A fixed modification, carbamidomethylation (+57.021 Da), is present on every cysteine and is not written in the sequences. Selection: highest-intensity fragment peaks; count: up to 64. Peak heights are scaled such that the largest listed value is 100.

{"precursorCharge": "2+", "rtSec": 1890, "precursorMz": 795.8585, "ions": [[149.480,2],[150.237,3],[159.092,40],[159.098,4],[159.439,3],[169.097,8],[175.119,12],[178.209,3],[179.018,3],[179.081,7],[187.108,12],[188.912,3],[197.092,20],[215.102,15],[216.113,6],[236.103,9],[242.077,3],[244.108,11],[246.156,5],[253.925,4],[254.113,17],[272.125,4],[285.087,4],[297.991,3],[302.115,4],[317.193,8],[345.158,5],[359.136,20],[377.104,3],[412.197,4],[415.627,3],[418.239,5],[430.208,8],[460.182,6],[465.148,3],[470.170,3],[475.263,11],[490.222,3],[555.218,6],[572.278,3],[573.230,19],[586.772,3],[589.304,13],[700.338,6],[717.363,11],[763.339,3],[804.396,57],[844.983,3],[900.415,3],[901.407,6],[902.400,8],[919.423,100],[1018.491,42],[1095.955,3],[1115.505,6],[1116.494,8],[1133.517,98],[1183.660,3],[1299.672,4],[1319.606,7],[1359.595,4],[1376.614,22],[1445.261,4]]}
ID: (+42.01)-ATGWDVDSQNGTAAR - more likely than not
Ion assignments:
y9 919.423
y11 1133.517
y8 804.396
y10 1018.491
imm W 159.092
y13 1376.614
b2-18 197.092
int. GWD 359.136
b5 573.230
b3-18 254.113
b2 215.102
y6 589.304
y1 175.119
a2 187.108
y5 475.263
y7 717.363
int. GW 244.108
y9-17 902.400
y3 317.193
y11-17 1116.494
y12 1319.606
b5-18 555.218
y7-17 700.338
y11-18 1115.505
int. TGWD 460.182
int. GW-28 216.113
y9-18 901.407
y2 246.156
y4 418.239
int. TGW 345.158
int. WD 302.115
y13-17 1359.595
b3 272.125
y6-17 572.278

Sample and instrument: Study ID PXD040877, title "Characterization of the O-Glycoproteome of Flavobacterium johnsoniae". The sample under study is from Flavobacterium johnsoniae UW101. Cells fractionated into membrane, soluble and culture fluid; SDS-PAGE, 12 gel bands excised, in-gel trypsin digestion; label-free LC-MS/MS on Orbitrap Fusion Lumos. Conditions of this sample: strain: UW101; extract: SDS-PAGE gel bands, trypsin digest. The digesting enzyme was trypsin. The peptides were measured on Orbitrap Fusion Lumos.